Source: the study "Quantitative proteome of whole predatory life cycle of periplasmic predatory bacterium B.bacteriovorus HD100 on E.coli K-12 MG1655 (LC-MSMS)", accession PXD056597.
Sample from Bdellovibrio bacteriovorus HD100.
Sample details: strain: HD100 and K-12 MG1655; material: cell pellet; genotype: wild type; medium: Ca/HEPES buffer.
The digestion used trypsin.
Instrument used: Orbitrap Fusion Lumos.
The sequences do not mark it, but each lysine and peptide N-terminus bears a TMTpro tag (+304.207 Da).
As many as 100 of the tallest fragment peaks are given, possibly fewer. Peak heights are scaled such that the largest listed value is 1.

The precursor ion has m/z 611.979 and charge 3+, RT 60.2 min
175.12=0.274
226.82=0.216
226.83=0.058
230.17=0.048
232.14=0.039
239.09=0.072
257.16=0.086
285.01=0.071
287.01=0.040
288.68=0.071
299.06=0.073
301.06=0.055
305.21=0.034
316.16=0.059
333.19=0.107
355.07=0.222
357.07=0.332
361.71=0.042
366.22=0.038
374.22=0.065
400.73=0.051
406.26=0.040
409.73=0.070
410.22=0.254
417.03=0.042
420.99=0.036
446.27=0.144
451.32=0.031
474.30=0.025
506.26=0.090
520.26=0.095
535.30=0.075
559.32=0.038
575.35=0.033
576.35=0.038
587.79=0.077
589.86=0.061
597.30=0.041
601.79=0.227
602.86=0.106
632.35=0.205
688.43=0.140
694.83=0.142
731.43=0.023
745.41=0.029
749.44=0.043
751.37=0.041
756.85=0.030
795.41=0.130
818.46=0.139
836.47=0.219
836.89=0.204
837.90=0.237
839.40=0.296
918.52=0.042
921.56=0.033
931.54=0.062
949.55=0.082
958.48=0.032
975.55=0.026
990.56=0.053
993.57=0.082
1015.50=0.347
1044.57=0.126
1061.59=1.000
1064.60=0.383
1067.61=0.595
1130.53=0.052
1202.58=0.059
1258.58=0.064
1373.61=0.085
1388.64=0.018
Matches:
- RDQDGYYWITGR, probability 99%
Molecular formula: C76[13C]7H121N21[15N]2O24 | Intensity explained: 30% | Backbone bonds with an ion: 11 of 11 | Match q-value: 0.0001 | Organism: Bdellovibrio bacteriovorus | Residues the ladder does not order: none
Marked peaks:
- y8, 1015.50
- y1, 175.12
- b4++, 410.22
- b7++, 601.79
- y5, 632.35
- y4, 446.27
- b8++, 694.83
- y6, 795.41
- y3, 333.19
- b6++, 520.26
- y11, 1373.61
- b2++, 288.68
- y10, 1258.58
- y3-NH3, 316.16
- b7, 1202.58
- y9, 1130.53
- b9++, 751.37
- y2, 232.14
- b2-NH3, 559.32
- b2, 576.35
- cleaved tag, 305.21
- y7, 958.48
- b8, 1388.64
Probable co-eluting peptide: TELTSIVR (2+), giving y4 474.30, b2 535.30, y5 575.35, y6 688.43, b4 749.44, b5 836.47, b6 949.55